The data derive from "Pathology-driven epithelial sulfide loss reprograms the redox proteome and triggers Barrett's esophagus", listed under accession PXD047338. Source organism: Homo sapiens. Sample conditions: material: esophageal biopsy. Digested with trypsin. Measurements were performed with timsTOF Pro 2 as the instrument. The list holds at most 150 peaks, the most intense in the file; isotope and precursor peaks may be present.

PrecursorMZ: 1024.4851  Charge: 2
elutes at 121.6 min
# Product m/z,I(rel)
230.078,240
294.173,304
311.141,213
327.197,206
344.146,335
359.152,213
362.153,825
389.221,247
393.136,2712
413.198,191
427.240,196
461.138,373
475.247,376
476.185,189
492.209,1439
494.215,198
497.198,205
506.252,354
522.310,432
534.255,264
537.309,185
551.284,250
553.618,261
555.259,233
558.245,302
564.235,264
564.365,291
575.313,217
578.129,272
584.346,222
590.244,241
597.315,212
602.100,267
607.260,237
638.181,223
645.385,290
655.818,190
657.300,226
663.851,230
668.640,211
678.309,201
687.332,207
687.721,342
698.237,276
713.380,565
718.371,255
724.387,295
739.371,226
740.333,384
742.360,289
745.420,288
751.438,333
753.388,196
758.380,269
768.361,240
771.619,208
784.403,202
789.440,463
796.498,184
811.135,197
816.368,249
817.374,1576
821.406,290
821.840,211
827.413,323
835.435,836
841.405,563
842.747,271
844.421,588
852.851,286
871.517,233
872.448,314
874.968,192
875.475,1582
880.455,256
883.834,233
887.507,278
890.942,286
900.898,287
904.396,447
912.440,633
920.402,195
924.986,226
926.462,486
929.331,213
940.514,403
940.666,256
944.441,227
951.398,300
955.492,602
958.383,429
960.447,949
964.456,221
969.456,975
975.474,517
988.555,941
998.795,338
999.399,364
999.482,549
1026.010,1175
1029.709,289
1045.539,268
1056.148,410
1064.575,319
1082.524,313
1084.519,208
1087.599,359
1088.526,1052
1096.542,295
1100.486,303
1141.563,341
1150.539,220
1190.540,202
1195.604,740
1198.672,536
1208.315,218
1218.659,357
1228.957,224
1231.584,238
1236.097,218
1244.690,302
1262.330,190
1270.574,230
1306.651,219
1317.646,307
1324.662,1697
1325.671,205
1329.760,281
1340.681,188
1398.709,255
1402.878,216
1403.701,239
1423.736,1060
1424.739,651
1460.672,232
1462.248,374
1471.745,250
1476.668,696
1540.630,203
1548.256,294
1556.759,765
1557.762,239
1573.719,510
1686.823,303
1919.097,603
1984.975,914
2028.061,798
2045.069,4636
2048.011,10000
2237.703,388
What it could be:
* DNYVPEVSALDQEIIEVD	good
Modified residues: none
Elemental formula: C89H138N20O35
Monoisotopic mass: 2046.9633 Da
Precursor error: -3.8 ppm
Matched intensity: 17%
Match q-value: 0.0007
Precursor neutral mass: 2046.956 Da
Stretches of unproven order: D1-N2, P5-V7, A9-L10, D11-E13, E16-D18
Matched peaks: 230.078 b2, 344.146 y3-H2O, 362.153 y3, 393.136 b3, 475.247 y4, 492.209 b4, 817.374 b7, 827.413 y7-H2O, 904.396 b8, 960.447 y8, 1088.526 b10, 1231.584 y11, 1460.672 b13, 1556.759 y14, 1557.762 y14 iso1, 1573.719 b14, 1686.823 b15